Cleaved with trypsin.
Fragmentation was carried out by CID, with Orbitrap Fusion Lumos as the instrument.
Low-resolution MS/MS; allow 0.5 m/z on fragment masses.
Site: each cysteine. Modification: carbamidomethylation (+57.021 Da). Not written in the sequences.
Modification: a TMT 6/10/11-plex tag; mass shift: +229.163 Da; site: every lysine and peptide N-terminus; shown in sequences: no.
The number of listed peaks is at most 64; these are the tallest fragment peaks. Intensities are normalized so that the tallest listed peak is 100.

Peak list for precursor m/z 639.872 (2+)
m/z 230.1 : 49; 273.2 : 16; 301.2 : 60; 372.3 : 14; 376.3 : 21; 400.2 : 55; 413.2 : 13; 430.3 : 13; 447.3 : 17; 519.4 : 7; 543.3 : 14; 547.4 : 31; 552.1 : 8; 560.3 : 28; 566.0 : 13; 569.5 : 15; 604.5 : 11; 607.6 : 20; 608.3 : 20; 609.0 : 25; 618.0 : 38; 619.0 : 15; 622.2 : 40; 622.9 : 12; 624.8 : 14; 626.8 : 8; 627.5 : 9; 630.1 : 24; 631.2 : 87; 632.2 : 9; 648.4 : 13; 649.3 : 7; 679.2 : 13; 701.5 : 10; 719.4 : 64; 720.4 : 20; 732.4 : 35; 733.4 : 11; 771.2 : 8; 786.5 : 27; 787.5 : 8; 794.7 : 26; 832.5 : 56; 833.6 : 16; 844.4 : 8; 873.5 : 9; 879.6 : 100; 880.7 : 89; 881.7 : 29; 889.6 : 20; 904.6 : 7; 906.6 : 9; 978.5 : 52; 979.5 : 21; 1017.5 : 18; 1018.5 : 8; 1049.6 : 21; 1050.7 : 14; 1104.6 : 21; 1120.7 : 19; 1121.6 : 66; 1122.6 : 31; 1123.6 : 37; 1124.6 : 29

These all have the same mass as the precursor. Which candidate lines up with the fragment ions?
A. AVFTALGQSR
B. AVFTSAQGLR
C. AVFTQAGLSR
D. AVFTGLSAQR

The answer is A.

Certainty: 0.99
Peaks accounted for: 273.2: a(1) | 301.2: b(1) | 372.3: a(2) | 400.2: b(2) | 447.3: y(4) | 519.4: a(3) | 543.3: y(5)-NH3 | 547.4: b(3) | 560.3: y(5) | 631.2: prec-H2O^2 | 648.4: b(4) | 649.3: b(4) M+1 | 701.5: b(5)-H2O | 719.4: b(5) | 720.4: b(5) M+1 | 732.4: y(7) | 733.4: y(7) M+1 | 832.5: b(6) | 833.6: b(6) M+1 | 879.6: y(8) | 889.6: b(7) | 978.5: y(9) | 979.5: y(9) M+1 | 1017.5: b(8) | 1018.5: b(8) M+1 | 1104.6: b(9)